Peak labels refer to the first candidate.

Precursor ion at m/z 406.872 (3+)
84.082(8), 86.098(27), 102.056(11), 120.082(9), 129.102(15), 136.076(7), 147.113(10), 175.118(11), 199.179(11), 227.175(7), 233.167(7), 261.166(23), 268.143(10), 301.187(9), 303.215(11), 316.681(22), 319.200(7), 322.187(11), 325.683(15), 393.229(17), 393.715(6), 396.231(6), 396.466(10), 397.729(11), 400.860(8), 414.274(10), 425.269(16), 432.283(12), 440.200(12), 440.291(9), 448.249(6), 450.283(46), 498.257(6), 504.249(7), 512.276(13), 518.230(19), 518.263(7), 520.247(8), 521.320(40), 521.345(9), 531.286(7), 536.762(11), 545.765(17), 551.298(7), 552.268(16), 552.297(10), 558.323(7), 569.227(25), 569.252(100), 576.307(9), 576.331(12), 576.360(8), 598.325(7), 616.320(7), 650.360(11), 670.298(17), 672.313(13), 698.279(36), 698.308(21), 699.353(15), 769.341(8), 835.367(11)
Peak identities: 147.113 -> y1 +K, 303.215 -> y2 +R, 450.283 -> y3 +F, 521.320 -> y4 +A, 261.166 -> y4^2, 650.360 -> y5 +E, 325.683 -> y5^2, 268.143 -> b2 +[Gln->pyro-Glu]-QR, 569.252 -> b4 +WD, 698.279 -> b5 +E, 769.341 -> b6 +A, 536.762 -> b8^2 +FR, 129.102 -> y1-H2O, 316.681 -> y5-H2O^2, 545.765 -> y8-NH3^2, 670.298 -> a5, 84.082 -> immonium K-NH3, 102.056 -> immonium E, 120.082 -> immonium F
Peptide: [Gln->pyro-Glu]-QRWDEAFRK (99%)
Elemental formula: C55H79N17O15; Monoisotopic mass: 1217.5942 Da; Share of listed intensity explained: 48%; Source protein: DNA repair nuclease/redox regulator APEX1 (APEX1, P27695); Location: 186-194; Taxon: Homo sapiens; Neutral mass: 1217.594 Da; Stretches of unproven order: Q1-R2, W3-D4

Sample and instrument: Derived from Homo sapiens. Shotgun proteome profiling of a human induced pluripotent stem cell line using a long monolithic silica C18 column without prefractionation. Replicate injections were measured to build a protein database; no experimental comparison is designed. Sample conditions: material: induced pluripotent stem cells; strain: 32R1-P32. Proteins were subjected to digestion with trypsin. Instrument used: TripleTOF 5600.